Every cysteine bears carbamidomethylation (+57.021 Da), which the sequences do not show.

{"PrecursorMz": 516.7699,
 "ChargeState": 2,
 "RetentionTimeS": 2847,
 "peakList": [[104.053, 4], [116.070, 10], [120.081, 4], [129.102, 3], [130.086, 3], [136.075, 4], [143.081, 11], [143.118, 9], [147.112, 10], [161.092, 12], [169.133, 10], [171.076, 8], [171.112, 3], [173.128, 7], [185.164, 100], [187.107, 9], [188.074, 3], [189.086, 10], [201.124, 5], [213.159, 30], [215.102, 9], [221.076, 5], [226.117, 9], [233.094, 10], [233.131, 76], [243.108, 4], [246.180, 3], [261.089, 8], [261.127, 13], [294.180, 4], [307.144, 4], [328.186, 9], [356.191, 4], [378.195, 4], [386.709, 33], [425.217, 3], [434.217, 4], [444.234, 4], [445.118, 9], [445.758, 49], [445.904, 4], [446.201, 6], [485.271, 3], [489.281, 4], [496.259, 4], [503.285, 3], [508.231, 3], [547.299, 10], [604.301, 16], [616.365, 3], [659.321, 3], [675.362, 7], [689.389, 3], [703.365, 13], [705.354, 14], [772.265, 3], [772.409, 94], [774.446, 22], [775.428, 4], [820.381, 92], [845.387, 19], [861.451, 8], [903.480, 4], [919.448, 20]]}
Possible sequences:
1. LVDSEGWVK: 99%
Modifications: none
Molecular formula: C47H73N11O15
Intensity explained: 33%
Cleavages seen: 6 of 8
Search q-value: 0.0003
Source protein: Polymeric immunoglobulin receptor (PIGR, P01833)
Measured neutral mass: 1031.525 Da
Peak identities: [(129.102, "y_1-H2O"), (130.086, "y_1-NH3"), (147.112, "y_1"), (185.164, "a_2"), (213.159, "b_2"), (246.180, "y_2"), (328.186, "b_3"), (489.281, "y_4"), (705.354, "y_6"), (820.381, "y_7"), (919.448, "y_8")]

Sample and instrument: The sample was sourced from Homo sapiens. Global proteomics of tracheal aspirate and plasma from intubated extremely premature infants with lung injury, to find the composition and origin of lung fluid proteins and candidate biomarkers of later respiratory outcome. This deposit contains tracheal aspirate and plasma runs from different infants. Sample conditions: material: tracheal aspirate; clinical group: intubated premature infant with lung injury. Enzymatic digestion was performed using trypsin. How were the spectra acquired? On Q Exactive, using HCD.